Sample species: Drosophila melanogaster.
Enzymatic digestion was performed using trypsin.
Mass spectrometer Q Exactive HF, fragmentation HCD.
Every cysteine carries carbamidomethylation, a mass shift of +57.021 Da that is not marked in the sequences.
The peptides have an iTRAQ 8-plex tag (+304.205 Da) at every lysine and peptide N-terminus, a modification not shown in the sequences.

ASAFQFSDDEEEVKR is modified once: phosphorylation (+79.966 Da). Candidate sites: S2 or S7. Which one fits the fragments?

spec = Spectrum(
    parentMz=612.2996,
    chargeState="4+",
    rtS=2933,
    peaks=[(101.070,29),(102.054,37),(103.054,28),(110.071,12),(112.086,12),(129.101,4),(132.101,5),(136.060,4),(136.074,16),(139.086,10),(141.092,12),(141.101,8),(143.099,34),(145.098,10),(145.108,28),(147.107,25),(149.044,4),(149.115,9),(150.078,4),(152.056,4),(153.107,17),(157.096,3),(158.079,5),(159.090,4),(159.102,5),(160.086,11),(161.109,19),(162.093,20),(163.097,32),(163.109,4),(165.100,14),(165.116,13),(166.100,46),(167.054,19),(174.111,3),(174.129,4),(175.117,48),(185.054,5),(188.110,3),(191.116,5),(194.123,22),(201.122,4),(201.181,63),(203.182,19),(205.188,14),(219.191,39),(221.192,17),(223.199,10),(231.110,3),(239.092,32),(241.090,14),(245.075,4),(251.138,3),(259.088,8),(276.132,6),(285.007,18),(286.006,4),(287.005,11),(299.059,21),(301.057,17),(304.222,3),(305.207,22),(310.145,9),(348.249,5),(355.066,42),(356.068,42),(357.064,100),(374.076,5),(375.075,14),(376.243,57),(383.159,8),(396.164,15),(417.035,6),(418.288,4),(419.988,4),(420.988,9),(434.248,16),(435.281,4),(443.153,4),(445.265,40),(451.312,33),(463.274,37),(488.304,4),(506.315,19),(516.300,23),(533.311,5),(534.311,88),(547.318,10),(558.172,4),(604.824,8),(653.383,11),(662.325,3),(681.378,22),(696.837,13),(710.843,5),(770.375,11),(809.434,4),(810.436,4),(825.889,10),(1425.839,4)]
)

ion(s): b2 at 463.274, b3 at 534.311 and b4 at 681.378 | fits: S7 | does not fit: S2. Answer: S7 (ASAFQFS[+79.9663]DDEEEVKR).

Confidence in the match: 99%
Matched peaks: 175.117 = y1, 604.824 = y7++, 662.325 = y8++, 376.243 = b1, 463.274 = b2, 534.311 = b3, 681.378 = b4, 809.434 = b5, 696.837 = y9-H3PO4++, 770.375 = y10-H3PO4++, 445.265 = b2-H2O, 516.300 = b3-H2O, 348.249 = a1, 435.281 = a2, 506.315 = a3, 653.383 = a4, 101.070 = imm Q, 102.054 = imm E, 112.086 = imm R-NH3, 305.207 = intact tag